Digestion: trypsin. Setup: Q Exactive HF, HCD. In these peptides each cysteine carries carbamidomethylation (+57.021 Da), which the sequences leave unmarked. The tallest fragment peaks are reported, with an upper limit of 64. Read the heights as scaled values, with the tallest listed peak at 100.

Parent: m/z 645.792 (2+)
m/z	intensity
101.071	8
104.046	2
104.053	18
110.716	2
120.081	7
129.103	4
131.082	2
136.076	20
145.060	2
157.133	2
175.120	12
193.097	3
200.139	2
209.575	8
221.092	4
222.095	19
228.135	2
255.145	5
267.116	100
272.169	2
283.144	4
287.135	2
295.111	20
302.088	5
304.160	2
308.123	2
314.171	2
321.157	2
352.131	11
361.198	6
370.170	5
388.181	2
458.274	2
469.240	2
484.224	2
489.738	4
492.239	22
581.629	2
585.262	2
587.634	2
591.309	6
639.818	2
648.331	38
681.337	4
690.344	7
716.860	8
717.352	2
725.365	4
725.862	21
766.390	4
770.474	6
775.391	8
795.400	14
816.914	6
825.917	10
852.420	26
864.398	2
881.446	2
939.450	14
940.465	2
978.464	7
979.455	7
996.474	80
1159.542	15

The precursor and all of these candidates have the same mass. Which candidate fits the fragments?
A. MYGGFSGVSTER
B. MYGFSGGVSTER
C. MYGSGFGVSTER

C, sequence MYGSGFGVSTER.

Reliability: 0.99
Matched peaks: [(104.053, "imm M"), (120.081, "imm F"), (136.076, "imm Y"), (145.060, "internal-GS"), (175.120, "y1"), (193.097, "internal-YG-CO"), (221.092, "internal-YG"), (267.116, "a2"), (287.135, "y2-NH3"), (295.111, "b2"), (304.160, "y2"), (308.123, "internal-YGS"), (352.131, "b3"), (388.181, "y3-NH3"), (489.738, "y10-H2O²⁺"), (492.239, "y4"), (591.309, "y5"), (648.331, "y6"), (795.400, "y7"), (852.420, "y8"), (939.450, "y9"), (978.464, "y10-H2O"), (979.455, "y10-NH3"), (996.474, "y10"), (1159.542, "y11")]